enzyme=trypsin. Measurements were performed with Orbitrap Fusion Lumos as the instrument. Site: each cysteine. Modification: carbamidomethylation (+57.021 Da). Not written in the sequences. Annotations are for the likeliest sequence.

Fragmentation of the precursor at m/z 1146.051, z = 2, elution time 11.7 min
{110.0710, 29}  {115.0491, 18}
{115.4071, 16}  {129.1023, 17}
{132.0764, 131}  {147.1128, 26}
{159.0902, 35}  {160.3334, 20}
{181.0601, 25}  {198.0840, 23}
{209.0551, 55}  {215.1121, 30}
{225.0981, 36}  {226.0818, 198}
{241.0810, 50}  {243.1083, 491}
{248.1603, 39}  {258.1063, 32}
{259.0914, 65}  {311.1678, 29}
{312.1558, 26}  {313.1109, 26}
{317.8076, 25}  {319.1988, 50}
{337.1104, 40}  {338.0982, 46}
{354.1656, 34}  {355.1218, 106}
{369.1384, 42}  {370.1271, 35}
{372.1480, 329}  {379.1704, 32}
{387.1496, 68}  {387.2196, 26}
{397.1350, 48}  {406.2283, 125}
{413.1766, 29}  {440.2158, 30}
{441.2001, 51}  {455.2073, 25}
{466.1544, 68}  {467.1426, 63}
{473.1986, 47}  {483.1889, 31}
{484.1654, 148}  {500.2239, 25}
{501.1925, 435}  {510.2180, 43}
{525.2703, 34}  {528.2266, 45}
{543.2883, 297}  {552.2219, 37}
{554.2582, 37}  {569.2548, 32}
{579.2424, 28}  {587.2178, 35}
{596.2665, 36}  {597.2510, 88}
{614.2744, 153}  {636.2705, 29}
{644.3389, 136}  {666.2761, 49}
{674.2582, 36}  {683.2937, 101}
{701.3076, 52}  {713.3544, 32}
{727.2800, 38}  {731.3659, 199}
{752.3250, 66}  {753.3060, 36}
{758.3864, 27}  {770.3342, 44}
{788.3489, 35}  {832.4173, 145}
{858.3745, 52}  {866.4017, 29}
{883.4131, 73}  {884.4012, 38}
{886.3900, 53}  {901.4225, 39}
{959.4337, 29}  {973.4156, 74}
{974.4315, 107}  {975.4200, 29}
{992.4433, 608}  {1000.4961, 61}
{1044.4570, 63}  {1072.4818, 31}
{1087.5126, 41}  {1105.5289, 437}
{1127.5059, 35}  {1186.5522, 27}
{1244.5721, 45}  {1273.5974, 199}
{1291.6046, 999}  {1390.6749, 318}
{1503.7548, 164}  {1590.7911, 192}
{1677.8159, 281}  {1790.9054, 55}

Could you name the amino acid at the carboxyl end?
Lysine [K].

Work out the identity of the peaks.
110.0710 = immonium H | 129.1023 = y1-H2O | 147.1128 = y1 | 159.0902 = immonium W | 215.1121 = a2 | 225.0981 = b2-H2O | 226.0818 = b2-NH3 | 241.0810 = internal-EE-H2O | 243.1083 = b2 | 248.1603 = y2 | 258.1063 = internal-QE | 259.0914 = internal-EE | 319.1988 = y3 | 355.1218 = b3-NH3 | 369.1384 = internal-QEE-H2O | 372.1480 = b3 | 387.1496 = internal-QEE | 387.2196 = internal-SSLV | 406.2283 = y4 | 413.1766 = internal-STHS | 473.1986 = a4 | 483.1889 = b4-H2O | 484.1654 = b4-NH3 | 501.1925 = b4 | 525.2703 = y5-H2O | 543.2883 = y5 | 596.2665 = b5-H2O | 597.2510 = b5-NH3 | 614.2744 = b5 | 644.3389 = y6 | 683.2937 = b6-H2O | 701.3076 = b6 | 713.3544 = y7-H2O | 731.3659 = y7 | 770.3342 = b7-H2O | 788.3489 = b7 | 832.4173 = y8 | 883.4131 = b8-H2O | 884.4012 = b8-NH3 | 901.4225 = b8 | 974.4315 = y9-H2O | 975.4200 = y9-NH3 | 992.4433 = y9 | 1000.4961 = b9 | 1087.5126 = y10-H2O | 1105.5289 = y10 | 1273.5974 = y11-H2O | 1291.6046 = y11 | 1390.6749 = y12 | 1503.7548 = y13 | 1590.7911 = y14 | 1677.8159 = y15 | 1790.9054 = y16

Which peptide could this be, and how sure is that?
1. NQEELSSLVWICTSTHSATK (0.99)

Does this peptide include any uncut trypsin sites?
No missed sites.